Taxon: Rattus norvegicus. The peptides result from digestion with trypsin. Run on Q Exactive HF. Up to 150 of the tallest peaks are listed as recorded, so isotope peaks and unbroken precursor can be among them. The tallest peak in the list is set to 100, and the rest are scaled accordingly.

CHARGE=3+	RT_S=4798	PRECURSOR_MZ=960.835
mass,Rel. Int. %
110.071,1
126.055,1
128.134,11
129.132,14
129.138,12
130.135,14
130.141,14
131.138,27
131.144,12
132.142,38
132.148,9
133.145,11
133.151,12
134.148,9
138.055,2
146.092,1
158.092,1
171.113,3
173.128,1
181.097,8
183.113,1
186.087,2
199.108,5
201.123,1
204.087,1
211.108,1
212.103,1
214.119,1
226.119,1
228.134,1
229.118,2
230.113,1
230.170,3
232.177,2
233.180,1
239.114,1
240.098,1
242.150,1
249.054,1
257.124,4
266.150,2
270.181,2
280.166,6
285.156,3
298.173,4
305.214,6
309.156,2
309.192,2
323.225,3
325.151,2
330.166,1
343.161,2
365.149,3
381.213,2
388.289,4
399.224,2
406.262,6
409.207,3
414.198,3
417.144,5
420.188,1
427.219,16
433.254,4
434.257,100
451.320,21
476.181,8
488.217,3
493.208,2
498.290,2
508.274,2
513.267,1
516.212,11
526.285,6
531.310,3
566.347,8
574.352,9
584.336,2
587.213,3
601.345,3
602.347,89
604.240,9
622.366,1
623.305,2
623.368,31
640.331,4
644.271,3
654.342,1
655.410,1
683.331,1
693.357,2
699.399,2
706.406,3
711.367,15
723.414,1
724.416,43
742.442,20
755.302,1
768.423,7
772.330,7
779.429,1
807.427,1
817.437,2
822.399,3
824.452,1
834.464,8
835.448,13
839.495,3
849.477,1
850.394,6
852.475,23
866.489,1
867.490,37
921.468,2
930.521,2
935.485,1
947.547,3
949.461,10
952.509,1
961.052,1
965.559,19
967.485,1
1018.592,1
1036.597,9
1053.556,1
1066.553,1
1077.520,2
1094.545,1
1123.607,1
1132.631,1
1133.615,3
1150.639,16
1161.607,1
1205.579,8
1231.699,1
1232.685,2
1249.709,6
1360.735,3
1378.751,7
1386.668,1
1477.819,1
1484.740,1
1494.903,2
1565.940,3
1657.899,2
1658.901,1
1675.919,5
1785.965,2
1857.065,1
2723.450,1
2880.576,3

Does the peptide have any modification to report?
Yes. Modification entry: a TMTpro tag on the N-terminus, trioxidation on C5 and a TMTpro tag on K21.

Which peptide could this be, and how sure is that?
[TMTpro]-EPAPC[Trioxidation]VQQPTVEVNALQTGDK[TMTpro], highly likely, 90%

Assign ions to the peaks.
b1 434.257 | b3 602.347 | y4 724.416 | reporter 132.142 | y3 623.368 | reporter 131.138 | y5 852.475 | y1 451.320 | y6 965.559 | y8 1150.639 | int(PTVE) 427.219 | reporter 130.141 | reporter 129.132 | reporter 130.135 | y5-NH3 835.448 | reporter 129.138 | reporter 133.151 | reporter 131.144 | reporter 128.134 | reporter 133.145 | int(PAPC[Trioxidation]V) 516.212 | b6 949.461 | reporter 134.148 | reporter 132.148 | a3 574.352 | y7 1036.597 | int(PC[Trioxidation]VQQ) 604.240 | int(PT-H2O) 181.097 | y2 566.347 | int(PC[Trioxidation]VQ) 476.181 | b8 1205.579 | y5-H2O 834.464 | y10 1378.751 | int(PTVEV) 526.285 | b5 850.394 | y9 1249.709 | a1 406.262 | intact tag 305.214 | y13 1675.919 | int(PAPC[Trioxidation]) 417.144 | int(PT) 199.108 | int(PTVEVN) 640.331 | int(QQ) 257.124 | int(EVNA) 414.198 | y8-NH3 1133.615 | int(PAPC[Trioxidation]VQ) 644.271 | int(VNA) 285.156 | y6-H2O 947.547 | b2 531.310 | y10-H2O 1360.735 | a5 822.399 | y4-H2O 706.406 | int(PT-CO) 171.113 | b7 1077.520 | int(VE) 229.118 | b4 699.399 | int(EVN-H2O) 325.151 | y14-H2O 1785.965 | b3-H2O 584.336 | int(EVN) 343.161 | int(NA) 186.087 | a6 921.468 | y9-NH3 1232.685 | int(PAP) 266.150 | y13-H2O 1657.899 | y8-H2O 1132.631 | int(VN) 214.119 | int(TV) 201.123 | int(LQ) 242.150 | b11-H2O 1484.740 | int(TV-H2O) 183.113 | y11 1477.819 | int(NA-CO) 158.092 | int(QP) 226.119 | y13-H2O 13C 1658.901 | int(QT) 230.113 | int(QT-H2O) 212.103 | int(VE-H2O) 211.108 | int(PC[Trioxidation]) 249.054 | int(TVE) 330.166 | int(VQ) 228.134 | y9-H2O 1231.699 | y7-H2O 1018.592 | int(TV-CO) 173.128

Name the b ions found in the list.
b1, b2, b3, b4, b5, b6, b7 and b8.

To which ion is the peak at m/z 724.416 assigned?
m/z 724.416 corresponds to y4, i.e. the last 4 residues (TGDK), charge 1+.

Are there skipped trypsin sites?
Zero missed sites.

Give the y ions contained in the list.
y1, y2, y3, y4, y5, y6, y7, y8, y9, y10, y11 and y13.